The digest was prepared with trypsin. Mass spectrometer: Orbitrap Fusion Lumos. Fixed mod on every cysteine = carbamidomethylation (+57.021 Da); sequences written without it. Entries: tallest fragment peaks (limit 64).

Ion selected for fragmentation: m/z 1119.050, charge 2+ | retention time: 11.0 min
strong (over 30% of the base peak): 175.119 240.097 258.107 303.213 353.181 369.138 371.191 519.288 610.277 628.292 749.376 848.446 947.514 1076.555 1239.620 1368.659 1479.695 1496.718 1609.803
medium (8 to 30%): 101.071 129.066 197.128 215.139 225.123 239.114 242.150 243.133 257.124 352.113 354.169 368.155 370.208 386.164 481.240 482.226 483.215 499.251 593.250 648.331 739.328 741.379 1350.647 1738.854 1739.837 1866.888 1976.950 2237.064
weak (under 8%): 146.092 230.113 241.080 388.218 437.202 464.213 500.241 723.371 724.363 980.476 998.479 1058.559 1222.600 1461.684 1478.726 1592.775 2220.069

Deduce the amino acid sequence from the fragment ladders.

The 2+ precursor at m/z 1119.050 corresponds to a neutral mass of 2236.085 Da.

In the y series, reading runs from the C-terminus and begins at water plus a proton (19.018):
y1 175.119: +156.101 = R
y2 303.213: +128.094 = K
y4 519.288: +216.075 = possibly D + T, or E + S (order not shown)
y5 648.331: +129.043 = E
y6 749.376: +101.045 = T
y7 848.446: +99.070 = V
y8 947.514: +99.068 = V
y9 1076.555: +129.041 = E
y10 1239.620: +163.065 = Y
y11 1368.659: +129.039 = E
y12 1496.718: +128.059 = Q
y13 1609.803: +113.085 = L/I
y14 1738.854: +129.051 = E
Difference between MH+ and the last y ion: 498.24 = a stretch of undetermined residues

From a start of one proton (1.007), the b ions read from the N-terminal end:
b2 243.133: +242.126 = possibly E + L/I, or K + N (order not shown)
b3 371.191: +128.058 = Q
b4 499.251: +128.060 = Q
b5 628.292: +129.041 = E
b6 741.379: +113.087 = L/I
b8 998.479: +257.100 = possibly A + W, or C(+57.02) + P, or E + Q (order not shown)

Combined: <gap 242.126>QQELQEYEVVTE<gap 216.075>KR. These steps give only the mass of each gap. I and L are not distinguished.

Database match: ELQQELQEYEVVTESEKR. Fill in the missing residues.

EL weighs 242.127, for the gap of 242.126.
SE weighs 216.075, for the gap of 216.075.
The peptide's calculated mass is 2236.086 Da.

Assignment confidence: 99%
Explained peaks:
ion	m/z
y10	1239.620
y11	1368.659
y12	1496.718
y6	749.376
y7	848.446
y9	1076.555
y13	1609.803
y8	947.514
b5-H2O	610.277
b3-H2O	353.181
y4	519.288
b3	371.191
int(QE)	258.107
y2	303.213
y12-NH3	1479.695
y1	175.119
int(QE-H2O)	240.097
b5	628.292
immonium Q	101.071
int(QQ)	257.124
b4-NH3	482.226
b4-H2O	481.240
a2	215.139
b2-H2O	225.123
y5	648.331
int(LQ)	242.150
int(QQE)	386.164
b4	499.251
y16-H2O	1976.950
y11-H2O	1350.647
b6	741.379
y15	1866.888
int(LQQ)	370.208
b3-NH3	354.169
int(QQE-H2O)	368.155
y14	1738.854
b2	243.133
y10-NH3	1222.600
b6-H2O	723.371
b8	998.479
int(QE-CO)	230.113
y13-NH3	1592.775